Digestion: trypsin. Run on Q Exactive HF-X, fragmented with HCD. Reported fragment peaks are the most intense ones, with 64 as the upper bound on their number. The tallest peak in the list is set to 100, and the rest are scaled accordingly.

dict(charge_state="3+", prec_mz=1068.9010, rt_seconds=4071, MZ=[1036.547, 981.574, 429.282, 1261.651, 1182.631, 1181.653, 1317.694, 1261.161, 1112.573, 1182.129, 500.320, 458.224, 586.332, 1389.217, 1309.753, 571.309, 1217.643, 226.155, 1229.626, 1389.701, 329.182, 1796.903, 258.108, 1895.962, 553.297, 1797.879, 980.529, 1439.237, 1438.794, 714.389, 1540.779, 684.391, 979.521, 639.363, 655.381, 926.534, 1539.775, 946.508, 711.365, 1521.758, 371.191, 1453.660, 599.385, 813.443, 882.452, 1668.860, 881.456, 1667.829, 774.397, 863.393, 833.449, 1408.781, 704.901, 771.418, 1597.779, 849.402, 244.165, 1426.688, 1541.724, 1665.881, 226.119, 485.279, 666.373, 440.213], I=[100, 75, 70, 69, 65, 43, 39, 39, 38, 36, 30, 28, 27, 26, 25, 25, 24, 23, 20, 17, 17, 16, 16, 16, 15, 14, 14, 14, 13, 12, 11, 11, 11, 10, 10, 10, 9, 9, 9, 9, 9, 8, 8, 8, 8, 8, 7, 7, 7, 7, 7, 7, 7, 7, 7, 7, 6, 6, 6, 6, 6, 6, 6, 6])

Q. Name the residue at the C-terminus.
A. K, lysine.

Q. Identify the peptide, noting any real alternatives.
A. SLQELLSAHSLSSWGAEVKAEPGEVVAPKGK
ID confidence: 99%
Next best: none in contention

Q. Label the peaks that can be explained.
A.
ion	m/z
y4	429.282
y5	500.320
y6	599.385
y10	981.574
y12	1181.653
y13	1309.753
y13 2+	655.381
y14 2+	704.901
y17 2+	833.449
y23 2+	1182.129
y24 2+	1217.643
y25 2+	1261.161
y26 2+	1317.694
b3	329.182
b4	458.224
b5	571.309
b6	684.391
b7	771.418
b9	979.521
b14	1539.775
b16	1667.829
b17	1796.903
b18	1895.962
b21 2+	1112.573
b4-H2O	440.213
b5-H2O	553.297
b6-H2O	666.373
b14-H2O	1521.758
int PK	226.155
int QE	258.108
int LQE	371.191
y23 2+ 13C	1182.631
b14 13C	1540.779

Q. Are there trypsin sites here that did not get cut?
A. 2 missed: after K19 and K29.